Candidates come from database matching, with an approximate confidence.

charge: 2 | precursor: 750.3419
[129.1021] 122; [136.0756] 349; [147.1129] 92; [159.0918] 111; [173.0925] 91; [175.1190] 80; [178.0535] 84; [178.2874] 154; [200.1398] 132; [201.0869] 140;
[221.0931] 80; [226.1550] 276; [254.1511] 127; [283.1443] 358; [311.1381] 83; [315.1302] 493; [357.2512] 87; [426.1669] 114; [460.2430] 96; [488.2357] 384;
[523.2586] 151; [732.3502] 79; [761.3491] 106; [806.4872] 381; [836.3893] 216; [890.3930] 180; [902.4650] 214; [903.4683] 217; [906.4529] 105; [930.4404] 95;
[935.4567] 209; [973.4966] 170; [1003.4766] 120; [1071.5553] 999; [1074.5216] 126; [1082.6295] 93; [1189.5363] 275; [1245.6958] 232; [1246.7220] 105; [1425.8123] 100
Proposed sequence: YFDALEC(cam)LPEDK (0.99)
Modifications: carbamidomethylation on C7
Precursor mass error: +2.8 ppm
Share of listed intensity explained: 30%
Cleavages seen: 7 of 11
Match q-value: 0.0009
Precursor neutral mass: 1498.669 Da
Peptide ends: one end was not made by the enzyme
Residues whose order the peaks leave open: Y1-F2, C7-L8, P9-D11
Identified fragments:
| m/z | ion |
|---|---|
| 129.1021 | y1-H2O |
| 136.0756 | immonium Y |
| 147.1129 | y1 |
| 283.1443 | a2 |
| 311.1381 | b2 |
| 426.1669 | b3 |
| 488.2357 | y4 |
| 761.3491 | y6 |
| 890.3930 | y7 |
| 1003.4766 | y8 |
| 1074.5216 | y9 |
| 1189.5363 | y10 |

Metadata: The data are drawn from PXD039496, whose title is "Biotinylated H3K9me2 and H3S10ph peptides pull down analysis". Species: Mus musculus. Proteins were digested with trypsin. MS used: Orbitrap Fusion Lumos. Fragments with a clear isotope pattern were recalculated as singly charged ions.